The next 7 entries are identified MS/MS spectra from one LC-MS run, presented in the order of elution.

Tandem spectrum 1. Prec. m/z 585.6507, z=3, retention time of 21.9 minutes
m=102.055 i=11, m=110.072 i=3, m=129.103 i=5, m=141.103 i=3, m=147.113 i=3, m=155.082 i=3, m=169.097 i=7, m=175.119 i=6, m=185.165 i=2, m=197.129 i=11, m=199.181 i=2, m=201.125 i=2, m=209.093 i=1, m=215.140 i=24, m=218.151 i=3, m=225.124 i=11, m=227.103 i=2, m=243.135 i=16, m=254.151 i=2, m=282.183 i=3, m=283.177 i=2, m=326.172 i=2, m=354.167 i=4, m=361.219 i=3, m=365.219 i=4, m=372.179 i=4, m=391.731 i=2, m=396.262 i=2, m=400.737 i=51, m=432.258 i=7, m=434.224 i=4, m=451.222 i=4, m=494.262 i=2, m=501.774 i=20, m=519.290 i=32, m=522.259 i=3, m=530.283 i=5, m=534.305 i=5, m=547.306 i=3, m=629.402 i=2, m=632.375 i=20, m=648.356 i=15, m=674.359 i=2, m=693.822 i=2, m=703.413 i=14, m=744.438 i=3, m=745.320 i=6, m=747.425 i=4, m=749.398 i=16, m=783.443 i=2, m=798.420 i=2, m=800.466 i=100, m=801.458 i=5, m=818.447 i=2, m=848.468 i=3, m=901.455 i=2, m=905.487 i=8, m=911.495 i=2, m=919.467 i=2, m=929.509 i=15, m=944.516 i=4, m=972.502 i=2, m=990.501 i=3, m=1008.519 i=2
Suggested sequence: ELAAHGLSGTAVTITDAK [almost certain]
Molecular formula: C75H127N21O27
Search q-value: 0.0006
Source protein: Uncharacterized protein (DVU_1390, Q72C94)
Order not fixed by the main ion series: E1-L2, A3-H5, G6-T10, T15-D16
Ion assignments: 147.113 y1 +K | 218.151 y2 +A | 434.224 y4 +TD | 547.306 y5 +I | 648.356 y6 +T | 747.425 y7 +V | 818.447 y8 +A | 243.135 b2 +EL | 522.259 b5 +AAH | 1008.519 b11 | 129.103 y1-H2O | 201.125 y2-NH3 | 530.283 y5-NH3 | 800.466 y8-H2O | 400.737 y8-H2O++ | 225.124 b2-H2O | 674.359 b7-H2O | 919.467 b10-H2O | 990.501 b11-H2O | 102.055 a1 | 215.140 a2 | 110.072 imm(H)

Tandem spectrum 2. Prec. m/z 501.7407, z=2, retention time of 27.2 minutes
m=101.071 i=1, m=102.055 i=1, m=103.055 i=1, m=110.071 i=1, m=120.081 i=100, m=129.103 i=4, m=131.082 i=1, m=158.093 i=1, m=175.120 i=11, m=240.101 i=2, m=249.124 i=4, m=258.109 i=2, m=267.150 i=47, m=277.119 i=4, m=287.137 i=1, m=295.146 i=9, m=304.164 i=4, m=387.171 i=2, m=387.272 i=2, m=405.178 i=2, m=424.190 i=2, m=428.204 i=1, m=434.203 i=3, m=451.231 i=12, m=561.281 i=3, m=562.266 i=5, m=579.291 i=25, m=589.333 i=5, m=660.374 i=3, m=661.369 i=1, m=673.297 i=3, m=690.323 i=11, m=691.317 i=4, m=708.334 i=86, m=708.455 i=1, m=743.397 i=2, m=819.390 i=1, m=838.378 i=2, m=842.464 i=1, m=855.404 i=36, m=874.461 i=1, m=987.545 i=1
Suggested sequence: FFEQFER [almost certain]
Molecular formula: C48H63N11O13
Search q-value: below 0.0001
Source protein: Probable periplasmic serine endoprotease DegP-like (DVU_1468, Q72C16)
Order not fixed by the main ion series: none
Ion assignments: 175.120 y1 +R | 304.164 y2 +E | 451.231 y3 +F | 579.291 y4 +Q | 708.334 y5 +E | 855.404 y6 +F | 428.204 y6++ | 295.146 b2 +FF | 424.190 b3 +E | 158.093 y1-NH3 | 287.137 y2-NH3 | 434.203 y3-NH3 | 561.281 y4-H2O | 562.266 y4-NH3 | 690.323 y5-H2O | 838.378 y6-NH3 | 267.150 a2 | 249.124 FE-CO internal | 258.109 EQ internal | 277.119 FE internal | 405.178 FEQ internal | 101.071 imm(Q) | 102.055 imm(E) | 120.081 imm(F)

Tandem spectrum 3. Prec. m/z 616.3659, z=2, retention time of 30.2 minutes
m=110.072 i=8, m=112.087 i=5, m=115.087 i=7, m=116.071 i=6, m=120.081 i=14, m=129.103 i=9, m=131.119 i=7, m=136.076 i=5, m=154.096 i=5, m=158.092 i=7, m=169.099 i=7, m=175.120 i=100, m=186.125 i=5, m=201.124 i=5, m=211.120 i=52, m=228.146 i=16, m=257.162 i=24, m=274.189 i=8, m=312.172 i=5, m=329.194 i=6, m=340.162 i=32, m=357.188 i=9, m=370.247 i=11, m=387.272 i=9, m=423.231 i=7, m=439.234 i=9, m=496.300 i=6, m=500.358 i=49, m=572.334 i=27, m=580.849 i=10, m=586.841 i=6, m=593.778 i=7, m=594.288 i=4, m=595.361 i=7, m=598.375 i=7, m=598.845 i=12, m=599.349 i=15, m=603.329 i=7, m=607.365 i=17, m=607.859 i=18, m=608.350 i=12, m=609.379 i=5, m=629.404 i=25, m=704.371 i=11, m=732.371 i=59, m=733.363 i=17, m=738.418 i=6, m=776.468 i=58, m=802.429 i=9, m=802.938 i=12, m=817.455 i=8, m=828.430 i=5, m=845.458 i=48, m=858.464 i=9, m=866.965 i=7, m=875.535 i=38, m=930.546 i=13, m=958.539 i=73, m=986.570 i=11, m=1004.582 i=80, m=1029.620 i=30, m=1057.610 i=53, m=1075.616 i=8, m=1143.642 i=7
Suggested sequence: AREVFELLVR [almost certain]
Molecular formula: C56H94N16O15
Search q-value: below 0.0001
Source protein: Vitamin B12-dependent ribonucleotide reductase (DVU_3379, Q725P5)
Order not fixed by the main ion series: none
Ion assignments: 175.120 y1 +R | 274.189 y2 +V | 387.272 y3 +L | 500.358 y4 +L | 629.404 y5 +E | 776.468 y6 +F | 875.535 y7 +V | 1004.582 y8 +E | 580.849 y9++ +R | 228.146 b2 +AR | 357.188 b3 +E | 603.329 b5 +VF | 732.371 b6 +E | 845.458 b7 +L | 423.231 b7++ | 958.539 b8 +L | 1057.610 b9 +V | 158.092 y1-NH3 | 257.162 y2-NH3 | 370.247 y3-NH3 | 986.570 y8-H2O | 1143.642 y9-NH3 | 572.334 y9-NH3++ | 211.120 b2-NH3 | 340.162 b3-NH3 | 439.234 b4-NH3 | 828.430 b7-NH3 | 329.194 a3 | 704.371 a6 | 817.455 a7 | 930.546 a8 | 1029.620 a9 | 607.365 precursor-H2O++ | 607.859 precursor-NH3++ | 112.087 imm(R-NH3) | 120.081 imm(F)

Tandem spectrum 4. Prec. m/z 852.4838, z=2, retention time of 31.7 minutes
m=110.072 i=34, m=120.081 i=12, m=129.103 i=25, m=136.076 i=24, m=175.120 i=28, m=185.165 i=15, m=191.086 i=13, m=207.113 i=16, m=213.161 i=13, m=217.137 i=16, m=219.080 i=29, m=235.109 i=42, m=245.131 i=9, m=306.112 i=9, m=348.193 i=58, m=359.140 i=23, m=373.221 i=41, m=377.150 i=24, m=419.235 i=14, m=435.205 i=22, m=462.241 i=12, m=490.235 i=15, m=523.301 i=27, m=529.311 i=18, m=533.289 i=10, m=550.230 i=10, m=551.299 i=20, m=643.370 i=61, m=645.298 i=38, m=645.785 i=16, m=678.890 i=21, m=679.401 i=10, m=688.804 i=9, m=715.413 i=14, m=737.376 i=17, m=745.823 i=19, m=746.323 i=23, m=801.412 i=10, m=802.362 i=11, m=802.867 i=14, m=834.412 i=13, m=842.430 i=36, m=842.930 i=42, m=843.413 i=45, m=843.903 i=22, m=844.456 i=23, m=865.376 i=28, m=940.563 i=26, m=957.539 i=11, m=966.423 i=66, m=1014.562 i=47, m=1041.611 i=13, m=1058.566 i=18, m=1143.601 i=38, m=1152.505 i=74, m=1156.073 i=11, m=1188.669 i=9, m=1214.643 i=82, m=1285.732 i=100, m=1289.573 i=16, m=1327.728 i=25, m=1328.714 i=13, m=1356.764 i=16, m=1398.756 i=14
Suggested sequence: AYLAPFTPLRLEQGK [highly likely]
Molecular formula: C80H126N20O21
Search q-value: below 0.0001
Source protein: DUF748 domain-containing protein (DVU_0961, Q72DG8)
Order not fixed by the main ion series: A1-Y2, P8-K15
Ion assignments: 940.563 y8 | 1041.611 y9 +T | 1188.669 y10 +F | 1285.732 y11 +P | 643.370 y11++ | 1356.764 y12 +A | 678.890 y12++ | 235.109 b2 +AY | 348.193 b3 +L | 419.235 b4 +A | 129.103 y1-H2O | 207.113 a2 | 120.081 imm(F) | 136.076 imm(Y)

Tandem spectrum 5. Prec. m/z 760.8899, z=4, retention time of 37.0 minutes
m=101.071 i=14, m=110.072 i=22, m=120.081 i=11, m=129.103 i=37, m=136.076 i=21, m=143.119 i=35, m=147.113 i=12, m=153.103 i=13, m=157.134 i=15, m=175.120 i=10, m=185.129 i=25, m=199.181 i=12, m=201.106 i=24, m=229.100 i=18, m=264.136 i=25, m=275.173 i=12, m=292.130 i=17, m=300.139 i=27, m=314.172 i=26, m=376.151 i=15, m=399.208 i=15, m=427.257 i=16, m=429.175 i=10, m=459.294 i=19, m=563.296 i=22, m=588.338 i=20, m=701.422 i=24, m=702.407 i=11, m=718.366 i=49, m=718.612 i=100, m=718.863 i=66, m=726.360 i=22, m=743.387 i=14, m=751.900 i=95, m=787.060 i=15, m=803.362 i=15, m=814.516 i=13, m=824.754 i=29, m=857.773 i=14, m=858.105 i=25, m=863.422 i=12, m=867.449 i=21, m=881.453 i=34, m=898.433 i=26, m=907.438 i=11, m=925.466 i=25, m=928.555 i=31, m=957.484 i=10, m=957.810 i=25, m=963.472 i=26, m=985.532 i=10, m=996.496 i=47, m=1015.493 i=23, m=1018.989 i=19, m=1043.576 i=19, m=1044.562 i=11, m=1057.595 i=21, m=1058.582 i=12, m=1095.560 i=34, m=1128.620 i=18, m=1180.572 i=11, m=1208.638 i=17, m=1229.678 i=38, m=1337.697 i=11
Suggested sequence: GIPMAVLSNKPHPFTVEMVEHYFGPSR [highly likely]
Molecular formula: C139H210N36O37S2
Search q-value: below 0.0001
Source protein: phosphoglycolate phosphatase (DVU_0130, Q72FT3)
Order not fixed by the main ion series: G1-I2, P3-M4, S8-K10, P11-H12, P13-E20, F23-S26
Ion assignments: 175.120 y1 +R | 563.296 y5 | 726.360 y6 +Y | 863.422 y7 +H | 898.433 y15++ | 1015.493 y17++ +PH | 787.060 y20+++ +SNK | 824.754 y21+++ +L | 857.773 y22+++ +V | 881.453 y23+++ +A | 957.484 y25+++ +PM | 718.366 y25++++ | 399.208 b4 | 153.103 b2-H2O | 143.119 a2 | 300.139 PMA internal | 110.072 imm(H) | 120.081 imm(F) | 136.076 imm(Y) | 718.612 y25++++ M+1 | 718.863 y25++++ M+2 | 858.105 y22+++ M+1 | 957.810 y25+++ M+1

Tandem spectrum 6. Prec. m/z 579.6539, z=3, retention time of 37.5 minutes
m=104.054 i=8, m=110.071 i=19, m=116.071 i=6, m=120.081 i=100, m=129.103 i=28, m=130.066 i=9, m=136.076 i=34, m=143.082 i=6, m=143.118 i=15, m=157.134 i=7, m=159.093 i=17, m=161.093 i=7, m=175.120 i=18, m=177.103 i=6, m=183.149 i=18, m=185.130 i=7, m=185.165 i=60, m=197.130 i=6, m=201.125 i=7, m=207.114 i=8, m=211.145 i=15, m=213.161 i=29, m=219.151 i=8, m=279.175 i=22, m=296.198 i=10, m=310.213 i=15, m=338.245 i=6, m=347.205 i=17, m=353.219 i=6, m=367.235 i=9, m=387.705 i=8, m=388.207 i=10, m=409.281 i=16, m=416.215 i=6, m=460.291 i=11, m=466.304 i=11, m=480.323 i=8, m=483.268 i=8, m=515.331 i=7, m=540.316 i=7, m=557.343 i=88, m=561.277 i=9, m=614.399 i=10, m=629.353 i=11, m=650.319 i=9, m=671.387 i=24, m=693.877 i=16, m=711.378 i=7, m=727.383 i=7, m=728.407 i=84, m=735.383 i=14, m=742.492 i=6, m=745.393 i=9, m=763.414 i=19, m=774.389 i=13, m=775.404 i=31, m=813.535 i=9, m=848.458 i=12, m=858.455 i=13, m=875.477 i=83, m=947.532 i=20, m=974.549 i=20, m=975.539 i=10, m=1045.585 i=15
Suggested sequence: LVFSSSAAVFGNPLTAR [almost certain]
Molecular formula: C79H125N21O23
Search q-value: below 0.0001
Source protein: UDP-glucose 4-epimerase (galE, Q72CC3)
Order not fixed by the main ion series: L1-V2, F3-A7, T15-A16
Ion assignments: 175.120 y1 +R | 347.205 y3 +TA | 460.291 y4 +L | 557.343 y5 +P | 279.175 y5++ | 671.387 y6 +N | 728.407 y7 +G | 875.477 y8 +F | 974.549 y9 +V | 1045.585 y10 +A | 213.161 b2 +LV | 540.316 y5-NH3 | 711.378 y7-NH3 | 858.455 y8-NH3 | 745.393 b8-H2O | 185.165 a2 | 143.082 AA internal | 183.149 PL-CO internal | 211.145 PL internal | 120.081 imm(F)

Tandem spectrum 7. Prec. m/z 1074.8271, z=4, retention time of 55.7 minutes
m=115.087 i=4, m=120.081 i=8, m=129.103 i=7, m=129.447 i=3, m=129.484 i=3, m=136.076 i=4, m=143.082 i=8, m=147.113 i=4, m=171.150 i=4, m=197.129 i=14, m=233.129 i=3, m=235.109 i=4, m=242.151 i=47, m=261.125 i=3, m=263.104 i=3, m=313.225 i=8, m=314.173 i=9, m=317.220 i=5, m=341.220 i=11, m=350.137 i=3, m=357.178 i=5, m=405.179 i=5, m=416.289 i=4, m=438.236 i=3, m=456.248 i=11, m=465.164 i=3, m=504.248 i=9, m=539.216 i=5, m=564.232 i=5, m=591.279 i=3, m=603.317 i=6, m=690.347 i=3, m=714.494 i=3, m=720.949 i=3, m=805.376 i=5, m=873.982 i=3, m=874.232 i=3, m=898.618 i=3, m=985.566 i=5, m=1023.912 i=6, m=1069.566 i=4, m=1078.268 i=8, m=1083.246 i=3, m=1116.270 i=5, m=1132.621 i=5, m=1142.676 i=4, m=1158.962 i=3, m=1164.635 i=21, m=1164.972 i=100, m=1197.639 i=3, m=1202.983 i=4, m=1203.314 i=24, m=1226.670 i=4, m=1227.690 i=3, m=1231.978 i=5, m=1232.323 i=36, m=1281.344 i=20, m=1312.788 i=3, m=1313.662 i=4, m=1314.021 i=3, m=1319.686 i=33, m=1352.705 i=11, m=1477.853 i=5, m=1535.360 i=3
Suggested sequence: AAVVDFSDPYYDSGLMILVRENETGIKAVEDLAGKIVAVK [highly likely]
Molecular formula: C193H311N47O61S
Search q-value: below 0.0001
Source protein: Glutamine ABC transporter, periplasmic glutamine-binding protein (glnH, Q72FV6)
Order not fixed by the main ion series: P9-I26, A28-V29, E30-D31, L32-A33, G34-I36, A38-V39
Ion assignments: 147.113 y1 +K | 317.220 y3 +AV | 416.289 y4 +V | 714.494 y7 +GKI | 898.618 y9 +LA | 1142.676 y11 +ED | 1312.788 y13 +AV | 720.949 y14++ +K | 1164.635 y32+++ | 1202.983 y33+++ +D | 143.082 b2 +AA | 242.151 b3 +V | 341.220 b4 +V | 456.248 b5 +D | 603.317 b6 +F | 690.347 b7 +S | 805.376 b8 +D | 129.103 y1-H2O | 438.236 b5-H2O | 115.087 a2 | 313.225 a4 | 314.173 VVD internal | 350.137 DFS internal | 357.178 DLAG internal | 465.164 DFSD internal | 539.216 DPYY internal | 120.081 imm(F) | 136.076 imm(Y)

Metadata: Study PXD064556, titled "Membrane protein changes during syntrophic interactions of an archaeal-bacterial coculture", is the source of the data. Organisms in this study: Nitratidesulfovibrio vulgaris str. Hildenborough and Methanococcus maripaludis S2. Proteolysis was carried out with trypsin. Tandem mass spectra were obtained on Orbitrap Exploris 480 by means of HCD fragmentation.